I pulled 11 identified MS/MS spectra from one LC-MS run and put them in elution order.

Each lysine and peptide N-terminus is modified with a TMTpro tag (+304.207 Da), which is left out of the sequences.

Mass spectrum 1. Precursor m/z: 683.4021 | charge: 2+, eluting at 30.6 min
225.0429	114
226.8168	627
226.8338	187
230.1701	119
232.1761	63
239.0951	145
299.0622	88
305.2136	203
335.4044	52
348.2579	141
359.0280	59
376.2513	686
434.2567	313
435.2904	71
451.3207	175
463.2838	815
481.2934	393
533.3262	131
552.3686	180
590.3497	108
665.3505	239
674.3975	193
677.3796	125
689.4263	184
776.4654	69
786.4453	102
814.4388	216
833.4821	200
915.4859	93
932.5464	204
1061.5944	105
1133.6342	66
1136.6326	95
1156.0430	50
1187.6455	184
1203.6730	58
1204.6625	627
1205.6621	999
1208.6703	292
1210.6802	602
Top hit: EVGSHTK - 0.99
Fragment ions: 451.3207 (y1+), 552.3686 (y2+), 689.4263 (y3+), 776.4654 (y4+), 833.4821 (y5+), 932.5464 (y6+), 434.2567 (b1+), 533.3262 (b2+), 590.3497 (b3+), 677.3796 (b4+), 814.4388 (b5+), 915.4859 (b6+), 786.4453 (a5+), 674.3975 (precursor-H2O++), 305.2136 (whole tag)

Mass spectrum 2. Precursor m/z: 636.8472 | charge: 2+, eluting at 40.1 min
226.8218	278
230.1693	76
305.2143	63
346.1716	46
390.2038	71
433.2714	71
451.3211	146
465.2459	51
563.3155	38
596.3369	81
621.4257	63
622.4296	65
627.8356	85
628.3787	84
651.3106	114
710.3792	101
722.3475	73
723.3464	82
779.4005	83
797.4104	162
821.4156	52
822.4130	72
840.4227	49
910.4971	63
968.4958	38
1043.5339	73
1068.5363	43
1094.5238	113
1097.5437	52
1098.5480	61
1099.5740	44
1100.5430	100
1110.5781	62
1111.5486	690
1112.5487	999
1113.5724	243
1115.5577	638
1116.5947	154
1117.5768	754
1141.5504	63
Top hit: GAYNSITSR - 0.90
Fragment ions: 563.3155 (y5+), 840.4227 (y7+), 433.2714 (b2+), 596.3369 (b3+), 710.3792 (b4+), 797.4104 (b5+), 910.4971 (b6+), 346.1716 (y3-NH3+), 822.4130 (y7-H2O+), 779.4005 (b5-H2O+), 305.2143 (whole tag)

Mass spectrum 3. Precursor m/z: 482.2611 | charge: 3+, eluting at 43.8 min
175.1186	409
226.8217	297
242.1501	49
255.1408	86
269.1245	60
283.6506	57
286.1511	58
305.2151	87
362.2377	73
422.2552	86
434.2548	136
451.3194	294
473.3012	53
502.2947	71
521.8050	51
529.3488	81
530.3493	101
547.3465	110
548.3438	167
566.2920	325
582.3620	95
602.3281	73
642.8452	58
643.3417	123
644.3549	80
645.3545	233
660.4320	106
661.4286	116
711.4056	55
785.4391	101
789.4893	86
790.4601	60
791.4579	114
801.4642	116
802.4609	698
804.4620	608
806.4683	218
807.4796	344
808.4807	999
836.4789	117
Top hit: GM[+15.9949]GPAEMK - 0.90
Fragment ions: 451.3194 (y1+), 582.3620 (y2+), 711.4056 (y3+), 362.2377 (b1+), 566.2920 (b3+), 502.2947 (b3-CH4SO+), 305.2151 (whole tag)

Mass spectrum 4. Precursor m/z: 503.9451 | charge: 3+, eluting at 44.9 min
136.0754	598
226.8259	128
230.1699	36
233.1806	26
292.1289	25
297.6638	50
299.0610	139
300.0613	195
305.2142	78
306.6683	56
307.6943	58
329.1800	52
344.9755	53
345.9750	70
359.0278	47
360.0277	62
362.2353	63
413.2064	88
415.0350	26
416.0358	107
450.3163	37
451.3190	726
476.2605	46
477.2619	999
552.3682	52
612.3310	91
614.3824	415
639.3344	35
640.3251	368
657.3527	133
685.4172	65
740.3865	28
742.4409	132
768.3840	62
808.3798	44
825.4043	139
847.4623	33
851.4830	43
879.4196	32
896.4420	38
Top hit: GDYQGAYK - 0.99
Fragment ions: 451.3190 (y1+), 614.3824 (y2+), 307.6943 (y2++), 685.4172 (y3+), 742.4409 (y4+), 362.2353 (b1+), 477.2619 (b2+), 640.3251 (b3+), 768.3840 (b4+), 825.4043 (b5+), 896.4420 (b6+), 808.3798 (b5-NH3+), 879.4196 (b6-NH3+), 612.3310 (a3+), 740.3865 (a4+), 292.1289 (int. YQ), 136.0754 (imm Y), 305.2142 (whole tag)

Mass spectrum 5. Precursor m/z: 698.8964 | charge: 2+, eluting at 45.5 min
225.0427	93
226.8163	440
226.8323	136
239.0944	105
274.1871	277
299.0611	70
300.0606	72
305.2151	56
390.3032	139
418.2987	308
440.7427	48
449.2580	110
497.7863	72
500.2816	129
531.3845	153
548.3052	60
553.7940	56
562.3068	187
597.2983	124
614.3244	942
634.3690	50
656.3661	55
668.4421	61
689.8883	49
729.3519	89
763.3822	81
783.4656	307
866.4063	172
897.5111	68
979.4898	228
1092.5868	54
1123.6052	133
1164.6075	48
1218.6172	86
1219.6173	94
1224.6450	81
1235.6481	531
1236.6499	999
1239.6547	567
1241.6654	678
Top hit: ILHDNPEVR - 0.99
Fragment ions: 274.1871 (y2+), 500.2816 (y4+), 614.3244 (y5+), 729.3519 (y6+), 866.4063 (y7+), 979.4898 (y8+), 418.2987 (b1+), 531.3845 (b2+), 668.4421 (b3+), 783.4656 (b4+), 897.5111 (b5+), 449.2580 (b5++), 497.7863 (b6++), 1123.6052 (b7+), 562.3068 (b7++), 597.2983 (y5-NH3+), 440.7427 (b5-NH3++), 553.7940 (b7-NH3++), 390.3032 (a1+), 689.8883 (precursor-H2O++), 305.2151 (whole tag)

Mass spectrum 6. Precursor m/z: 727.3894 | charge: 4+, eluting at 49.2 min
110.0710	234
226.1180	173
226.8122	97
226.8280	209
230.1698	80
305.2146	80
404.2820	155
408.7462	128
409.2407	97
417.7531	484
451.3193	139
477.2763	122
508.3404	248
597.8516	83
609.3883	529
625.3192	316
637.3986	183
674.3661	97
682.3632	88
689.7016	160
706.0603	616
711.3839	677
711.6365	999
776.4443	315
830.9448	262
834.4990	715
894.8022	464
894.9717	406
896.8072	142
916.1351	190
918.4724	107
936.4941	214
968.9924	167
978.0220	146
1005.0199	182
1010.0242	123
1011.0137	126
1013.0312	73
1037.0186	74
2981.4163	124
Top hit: VVASDDRSDIQGLQM[+15.9949]HPQTGK - 0.90
Fragment ions: 451.3193 (y1+), 508.3404 (y2+), 609.3883 (y3+), 834.4990 (y5+), 417.7531 (y5++), 404.2820 (b1+), 776.4443 (b5+), 625.3192 (b9++), 830.9448 (b13++), 894.9717 (b14++), 1037.0186 (b16++), 408.7462 (y5-H2O++), 409.2407 (y5-NH3++), 477.2763 (y6-H2O++), 711.3839 (precursor-CH4SO++++), 226.1180 (int. PQ), 110.0710 (imm H), 305.2146 (whole tag), 711.6365 (precursor-CH4SO++++ M+1)

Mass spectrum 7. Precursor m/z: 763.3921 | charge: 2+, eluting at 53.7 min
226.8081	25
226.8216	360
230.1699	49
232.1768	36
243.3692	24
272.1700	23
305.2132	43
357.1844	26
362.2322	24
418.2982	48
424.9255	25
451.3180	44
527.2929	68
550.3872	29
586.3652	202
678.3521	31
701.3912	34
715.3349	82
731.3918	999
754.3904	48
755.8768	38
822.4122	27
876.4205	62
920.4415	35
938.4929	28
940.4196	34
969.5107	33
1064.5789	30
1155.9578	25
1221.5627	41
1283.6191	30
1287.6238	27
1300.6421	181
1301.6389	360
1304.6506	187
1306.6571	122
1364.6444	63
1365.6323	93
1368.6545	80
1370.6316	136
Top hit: GMGGAM[+15.9949]DLVAGAR - 0.90
Fragment ions: 586.3652 (y6+), 701.3912 (y7+), 362.2322 (b1+), 678.3521 (b5+), 940.4196 (b7+), 357.1844 (y4-NH3+), 969.5107 (y11-CH4SO+), 876.4205 (b7-CH4SO+), 731.3918 (precursor-CH4SO++), 754.3904 (precursor-H2O++), 305.2132 (whole tag)

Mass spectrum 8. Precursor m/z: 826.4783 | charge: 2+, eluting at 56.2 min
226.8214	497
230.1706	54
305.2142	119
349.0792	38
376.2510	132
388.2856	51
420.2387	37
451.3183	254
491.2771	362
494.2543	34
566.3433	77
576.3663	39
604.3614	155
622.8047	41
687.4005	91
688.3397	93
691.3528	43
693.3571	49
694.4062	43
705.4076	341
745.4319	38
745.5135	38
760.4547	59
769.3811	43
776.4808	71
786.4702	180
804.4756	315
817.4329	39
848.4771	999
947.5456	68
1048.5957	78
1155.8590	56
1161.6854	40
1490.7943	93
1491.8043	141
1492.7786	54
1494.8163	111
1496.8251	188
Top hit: ADITVPGQDK - 0.99
Fragment ions: 451.3183 (y1+), 566.3433 (y2+), 694.4062 (y3+), 848.4771 (y5+), 947.5456 (y6+), 1048.5957 (y7+), 1161.6854 (y8+), 376.2510 (b1+), 491.2771 (b2+), 604.3614 (b3+), 705.4076 (b4+), 804.4756 (b5+), 687.4005 (b4-H2O+), 786.4702 (b5-H2O+), 576.3663 (a3+), 776.4808 (a5+), 305.2142 (whole tag)

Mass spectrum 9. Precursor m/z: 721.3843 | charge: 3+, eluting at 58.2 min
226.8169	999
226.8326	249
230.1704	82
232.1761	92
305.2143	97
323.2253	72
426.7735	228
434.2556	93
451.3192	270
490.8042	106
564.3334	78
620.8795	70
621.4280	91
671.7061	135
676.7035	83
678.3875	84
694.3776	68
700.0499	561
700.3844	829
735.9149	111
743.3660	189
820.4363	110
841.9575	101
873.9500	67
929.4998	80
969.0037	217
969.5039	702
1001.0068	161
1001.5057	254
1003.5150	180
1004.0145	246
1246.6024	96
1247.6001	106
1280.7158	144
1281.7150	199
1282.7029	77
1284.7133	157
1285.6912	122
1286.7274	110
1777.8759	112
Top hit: KDQFLDNM[+15.9949]ELER - 0.90
Fragment ions: 426.7735 (b2++), 490.8042 (b3++), 564.3334 (b4++), 620.8795 (b5++), 678.3875 (b6++), 743.3660 (y6-CH4SO+), 1246.6024 (y10-CH4SO+), 700.0499 (precursor-CH4SO+++), 305.2143 (whole tag), 700.3844 (precursor-CH4SO+++ M+1), 1247.6001 (y10-CH4SO+ M+1)

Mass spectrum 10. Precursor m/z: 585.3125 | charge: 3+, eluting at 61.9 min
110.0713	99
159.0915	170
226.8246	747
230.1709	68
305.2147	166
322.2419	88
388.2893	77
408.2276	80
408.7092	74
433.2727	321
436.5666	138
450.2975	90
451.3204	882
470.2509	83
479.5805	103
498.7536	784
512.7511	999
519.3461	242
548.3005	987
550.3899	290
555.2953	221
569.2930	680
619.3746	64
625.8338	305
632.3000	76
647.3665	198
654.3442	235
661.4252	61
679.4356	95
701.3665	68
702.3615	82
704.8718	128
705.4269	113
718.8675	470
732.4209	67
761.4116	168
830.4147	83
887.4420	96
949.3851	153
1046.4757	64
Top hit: QHMEGHLIGEVLS - 0.99
Fragment ions: 433.2727 (b1+), 701.3665 (b3+), 830.4147 (b4+), 887.4420 (b5+), 512.7511 (b6++), 569.2930 (b7++), 625.8338 (b8++), 654.3442 (b9++), 718.8675 (b10++), 110.0713 (imm H), 305.2147 (whole tag)

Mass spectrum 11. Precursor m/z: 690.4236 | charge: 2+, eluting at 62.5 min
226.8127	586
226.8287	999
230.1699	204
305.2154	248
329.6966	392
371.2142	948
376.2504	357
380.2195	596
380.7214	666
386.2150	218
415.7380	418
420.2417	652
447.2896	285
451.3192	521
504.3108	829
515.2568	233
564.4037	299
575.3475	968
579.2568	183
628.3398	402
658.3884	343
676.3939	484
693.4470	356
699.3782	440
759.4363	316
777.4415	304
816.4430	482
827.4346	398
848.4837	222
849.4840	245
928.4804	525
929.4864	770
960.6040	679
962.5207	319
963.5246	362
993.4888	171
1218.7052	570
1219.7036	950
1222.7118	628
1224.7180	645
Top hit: DGPIELK - 0.95
Fragment ions: 451.3192 (y1+), 564.4037 (y2+), 693.4470 (y3+), 960.6040 (y6+), 420.2417 (b1+), 816.4430 (b5+), 305.2154 (whole tag)
Probably mixed in: AAGATTANITQAIEQM[+15.9949]R/3 at m/z 689.70, with 447.2896 (b2+), 504.3108 (b3+), 575.3475 (b4+), 579.2568 (y4+), 676.3939 (b5+), 777.4415 (b6+), 848.4837 (b7+), 962.5207 (b8+)

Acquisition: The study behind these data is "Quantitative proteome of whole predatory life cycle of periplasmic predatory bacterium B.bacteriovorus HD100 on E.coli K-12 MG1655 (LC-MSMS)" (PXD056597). The sample was taken from Bdellovibrio bacteriovorus HD100. Recorded for this sample: strain: HD100 and K-12 MG1655; material: cell pellet; genotype: wild type; medium: Ca/HEPES buffer. Digest: trypsin. The instrument was Orbitrap Fusion Lumos.